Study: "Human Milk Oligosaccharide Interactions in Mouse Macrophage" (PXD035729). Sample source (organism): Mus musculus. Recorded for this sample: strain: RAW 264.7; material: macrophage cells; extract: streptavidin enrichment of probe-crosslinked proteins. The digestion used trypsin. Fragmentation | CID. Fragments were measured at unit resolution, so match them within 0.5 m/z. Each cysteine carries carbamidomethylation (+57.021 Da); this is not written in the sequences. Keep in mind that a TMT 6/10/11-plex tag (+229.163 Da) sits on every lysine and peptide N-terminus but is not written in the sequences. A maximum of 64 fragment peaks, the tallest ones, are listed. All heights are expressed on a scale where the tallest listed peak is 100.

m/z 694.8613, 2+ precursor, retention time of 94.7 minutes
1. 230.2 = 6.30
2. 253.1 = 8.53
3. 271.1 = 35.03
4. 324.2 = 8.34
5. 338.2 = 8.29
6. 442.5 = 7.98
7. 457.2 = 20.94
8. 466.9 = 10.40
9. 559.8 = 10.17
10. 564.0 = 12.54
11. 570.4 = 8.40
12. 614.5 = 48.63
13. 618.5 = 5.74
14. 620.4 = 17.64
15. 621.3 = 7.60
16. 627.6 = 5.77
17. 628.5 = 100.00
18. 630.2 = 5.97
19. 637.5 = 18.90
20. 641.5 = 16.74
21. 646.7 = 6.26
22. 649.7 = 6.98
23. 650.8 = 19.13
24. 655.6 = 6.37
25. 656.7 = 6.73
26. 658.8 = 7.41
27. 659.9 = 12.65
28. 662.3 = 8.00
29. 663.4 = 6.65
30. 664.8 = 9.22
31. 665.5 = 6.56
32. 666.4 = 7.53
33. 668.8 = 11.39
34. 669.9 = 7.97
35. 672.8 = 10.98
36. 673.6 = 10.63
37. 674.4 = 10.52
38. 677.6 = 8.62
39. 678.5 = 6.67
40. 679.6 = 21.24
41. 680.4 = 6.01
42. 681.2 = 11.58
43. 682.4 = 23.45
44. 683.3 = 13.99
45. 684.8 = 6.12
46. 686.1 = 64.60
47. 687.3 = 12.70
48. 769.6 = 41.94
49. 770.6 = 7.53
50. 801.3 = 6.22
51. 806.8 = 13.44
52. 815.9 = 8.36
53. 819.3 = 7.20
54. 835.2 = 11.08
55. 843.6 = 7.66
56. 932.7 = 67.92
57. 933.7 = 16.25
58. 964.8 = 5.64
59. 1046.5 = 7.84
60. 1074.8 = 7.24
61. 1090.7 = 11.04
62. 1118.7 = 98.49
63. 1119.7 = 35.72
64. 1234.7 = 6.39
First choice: LVQAQYWHD (99%)
Modified residues: only the fixed ones
Chemical formula: C62[13C]4H94N15[15N]O17
Calculated mass: 1387.7087 Da
Precursor error: -0.5 ppm
Backbone bonds with an ion: 8 of 8
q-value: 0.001
From protein: Palmitoyl-protein thioesterase 1 (Ppt1, O88531)
Protein's organism: Mus musculus
Specificity: one end was not made by the enzyme
Assignments:
1. 230.2 = 6.30 ?
2. 253.1 = 8.53 y2-H2O
3. 271.1 = 35.03 y2
4. 324.2 = 8.34 ?
5. 338.2 = 8.29 ?
6. 442.5 = 7.98 b2
7. 457.2 = 20.94 y3
8. 466.9 = 10.40 ?
9. 559.8 = 10.17 ?
10. 564.0 = 12.54 ?
11. 570.4 = 8.40 b3
12. 614.5 = 48.63 ?
13. 618.5 = 5.74 ?
14. 620.4 = 17.64 y4
15. 621.3 = 7.60 y4 isotope
16. 627.6 = 5.77 ?
17. 628.5 = 100.00 b8^2
18. 630.2 = 5.97 ?
19. 637.5 = 18.90 ?
20. 641.5 = 16.74 b4
21. 646.7 = 6.26 ?
22. 649.7 = 6.98 ?
23. 650.8 = 19.13 ?
24. 655.6 = 6.37 ?
25. 656.7 = 6.73 ?
26. 658.8 = 7.41 ?
27. 659.9 = 12.65 ?
28. 662.3 = 8.00 ?
29. 663.4 = 6.65 ?
30. 664.8 = 9.22 ?
31. 665.5 = 6.56 ?
32. 666.4 = 7.53 ?
33. 668.8 = 11.39 ?
34. 669.9 = 7.97 ?
35. 672.8 = 10.98 ?
36. 673.6 = 10.63 ?
37. 674.4 = 10.52 ?
38. 677.6 = 8.62 ?
39. 678.5 = 6.67 ?
40. 679.6 = 21.24 ?
41. 680.4 = 6.01 ?
42. 681.2 = 11.58 ?
43. 682.4 = 23.45 ?
44. 683.3 = 13.99 ?
45. 684.8 = 6.12 ?
46. 686.1 = 64.60 parent-H2O^2
47. 687.3 = 12.70 ?
48. 769.6 = 41.94 b5
49. 770.6 = 7.53 b5 isotope
50. 801.3 = 6.22 y6-H2O
51. 806.8 = 13.44 ?
52. 815.9 = 8.36 ?
53. 819.3 = 7.20 y6
54. 835.2 = 11.08 ?
55. 843.6 = 7.66 ?
56. 932.7 = 67.92 b6
57. 933.7 = 16.25 b6 isotope
58. 964.8 = 5.64 ?
59. 1046.5 = 7.84 y8
60. 1074.8 = 7.24 ?
61. 1090.7 = 11.04 a7
62. 1118.7 = 98.49 b7
63. 1119.7 = 35.72 b7 isotope
64. 1234.7 = 6.39 ?